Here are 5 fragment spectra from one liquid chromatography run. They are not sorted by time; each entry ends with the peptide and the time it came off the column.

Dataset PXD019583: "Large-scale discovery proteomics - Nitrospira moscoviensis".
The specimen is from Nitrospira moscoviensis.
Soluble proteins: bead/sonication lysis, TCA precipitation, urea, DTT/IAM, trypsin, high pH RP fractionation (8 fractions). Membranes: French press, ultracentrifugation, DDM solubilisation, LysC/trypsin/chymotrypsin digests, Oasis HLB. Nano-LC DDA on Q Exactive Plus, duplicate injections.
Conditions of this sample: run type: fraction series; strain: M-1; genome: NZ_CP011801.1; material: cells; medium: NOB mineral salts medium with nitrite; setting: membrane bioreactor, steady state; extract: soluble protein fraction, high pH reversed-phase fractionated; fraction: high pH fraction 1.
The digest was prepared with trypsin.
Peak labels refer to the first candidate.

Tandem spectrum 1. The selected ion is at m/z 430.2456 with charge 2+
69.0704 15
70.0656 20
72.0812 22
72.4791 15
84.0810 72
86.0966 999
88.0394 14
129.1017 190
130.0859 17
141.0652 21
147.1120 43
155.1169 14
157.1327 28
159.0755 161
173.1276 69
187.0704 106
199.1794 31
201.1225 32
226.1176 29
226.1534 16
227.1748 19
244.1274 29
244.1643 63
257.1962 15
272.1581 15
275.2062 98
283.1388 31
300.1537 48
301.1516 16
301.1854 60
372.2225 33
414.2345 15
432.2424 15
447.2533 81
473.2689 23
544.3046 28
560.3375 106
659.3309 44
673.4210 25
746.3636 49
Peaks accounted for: y1 at 147.1120, y2 at 275.2062, y4 at 447.2533, y5 at 560.3375, y6 at 673.4210, b2 at 187.0704, b3 at 300.1537, y1-H2O at 129.1017, y1-NH3 at 130.0859, y2-H2O at 257.1962, y3-H2O at 372.2225, a1 at 88.0394, a2 at 159.0755, a3 at 272.1581, internal IL-CO at 199.1794, internal IL at 227.1748, internal N[+0.9840]K at 244.1274, internal GN[+0.9840]K at 301.1516, internal LGN[+0.9840]K at 414.2345, immonium K-NH3 at 84.0810, immonium L/I at 86.0966
Assignment: DAILGN[+0.9840]KK
Reliability: 0.95
Recorded at 6.8 min

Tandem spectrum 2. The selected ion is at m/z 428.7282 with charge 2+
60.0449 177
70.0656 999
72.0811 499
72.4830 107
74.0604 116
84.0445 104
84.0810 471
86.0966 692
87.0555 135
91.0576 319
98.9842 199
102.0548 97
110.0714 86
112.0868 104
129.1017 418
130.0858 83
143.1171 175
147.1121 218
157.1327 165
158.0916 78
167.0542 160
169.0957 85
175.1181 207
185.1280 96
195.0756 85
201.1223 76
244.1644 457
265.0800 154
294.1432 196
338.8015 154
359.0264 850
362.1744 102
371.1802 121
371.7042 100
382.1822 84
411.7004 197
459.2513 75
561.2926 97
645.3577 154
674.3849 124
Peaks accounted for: y1 at 147.1121, y2 at 244.1644, y4 at 459.2513, y6 at 645.3577, y7^2 at 371.7042, y1-H2O at 129.1017, y1-NH3 at 130.0858, b2-NH3 at 195.0756, a1 at 87.0555, immonium S at 60.0449, immonium P at 70.0656, immonium V at 72.0811, immonium T at 74.0604, immonium K-NH3 at 84.0810
Assignment: NPSVNTPK
Reliability: 0.99
Recorded at 9.5 min

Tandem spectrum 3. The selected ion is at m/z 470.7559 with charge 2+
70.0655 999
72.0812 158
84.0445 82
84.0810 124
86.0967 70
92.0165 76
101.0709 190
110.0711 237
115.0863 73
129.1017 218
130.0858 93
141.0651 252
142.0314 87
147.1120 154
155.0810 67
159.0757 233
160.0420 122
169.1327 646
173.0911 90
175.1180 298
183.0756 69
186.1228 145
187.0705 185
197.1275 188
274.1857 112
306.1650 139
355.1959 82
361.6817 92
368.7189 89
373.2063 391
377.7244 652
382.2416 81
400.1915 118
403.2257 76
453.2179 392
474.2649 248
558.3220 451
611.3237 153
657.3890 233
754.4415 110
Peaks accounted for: y1 at 147.1120, y3 at 373.2063, y5 at 558.3220, y6 at 657.3890, y7 at 754.4415, y7^2 at 377.7244, b2 at 187.0705, y1-H2O at 129.1017, y1-NH3 at 130.0858, y3-H2O at 355.1959, y7-H2O^2 at 368.7189, a2 at 159.0757, internal PV-CO at 169.1327, internal GK at 186.1228, internal PV at 197.1275, internal PVGK at 382.2416, immonium P at 70.0655, immonium V at 72.0812, immonium E-H2O at 84.0445, immonium K-NH3 at 84.0810
Assignment: ADPVGKPEK
Reliability: 0.99
Recorded at 3.7 min

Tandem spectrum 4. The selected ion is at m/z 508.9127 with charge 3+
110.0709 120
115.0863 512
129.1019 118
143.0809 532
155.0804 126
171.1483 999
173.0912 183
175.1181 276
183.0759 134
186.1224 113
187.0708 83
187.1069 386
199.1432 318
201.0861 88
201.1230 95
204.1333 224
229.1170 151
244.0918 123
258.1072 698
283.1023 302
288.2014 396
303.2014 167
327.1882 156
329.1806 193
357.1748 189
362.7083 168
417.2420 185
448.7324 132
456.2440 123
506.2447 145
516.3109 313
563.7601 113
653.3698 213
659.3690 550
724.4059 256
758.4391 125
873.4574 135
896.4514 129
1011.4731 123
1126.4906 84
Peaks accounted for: y1 at 175.1181, y2 at 288.2014, y3 at 417.2420, y4 at 516.3109, y5 at 653.3698, y5^2 at 327.1882, y6 at 724.4059, y6^2 at 362.7083, y8 at 896.4514, y8^2 at 448.7324, y9 at 1011.4731, y9^2 at 506.2447, y10 at 1126.4906, y10^2 at 563.7601, b2 at 199.1432, a2 at 171.1483, internal EA-CO at 173.0912, internal EA-H2O at 183.0759, internal AD at 187.0708, internal EA at 201.0861, internal VE-CO at 201.1230, internal VE at 229.1170, internal GDA at 244.0918, immonium H at 110.0709
Assignment: VVEADN[+0.9840]GDAHVELR
Reliability: 0.99
Recorded at 32.3 min

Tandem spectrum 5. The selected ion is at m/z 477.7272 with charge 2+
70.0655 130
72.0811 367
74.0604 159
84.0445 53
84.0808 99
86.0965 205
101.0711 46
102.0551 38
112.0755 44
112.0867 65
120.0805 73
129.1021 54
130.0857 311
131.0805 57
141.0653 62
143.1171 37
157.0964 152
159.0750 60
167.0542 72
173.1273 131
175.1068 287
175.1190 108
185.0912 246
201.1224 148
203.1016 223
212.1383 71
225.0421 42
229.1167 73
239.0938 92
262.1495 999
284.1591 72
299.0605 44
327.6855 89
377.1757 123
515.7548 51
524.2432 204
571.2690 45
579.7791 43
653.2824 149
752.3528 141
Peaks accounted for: y1 at 175.1190, y2 at 262.1495, y3 at 377.1757, y4 at 524.2432, y5 at 653.2824, y6 at 752.3528, b2 at 203.1016, b2-H2O at 185.0912, b3-H2O at 284.1591, a1 at 74.0604, a2 at 175.1068, internal TV-CO at 173.1273, internal TV at 201.1224, internal VE at 229.1167, immonium V at 72.0811, immonium E-H2O at 84.0445, immonium E at 102.0551, immonium R-NH3 at 112.0867, immonium F at 120.0805
Assignment: TTVEFN[+0.9840]SR
Reliability: 0.99
Recorded at 23.3 min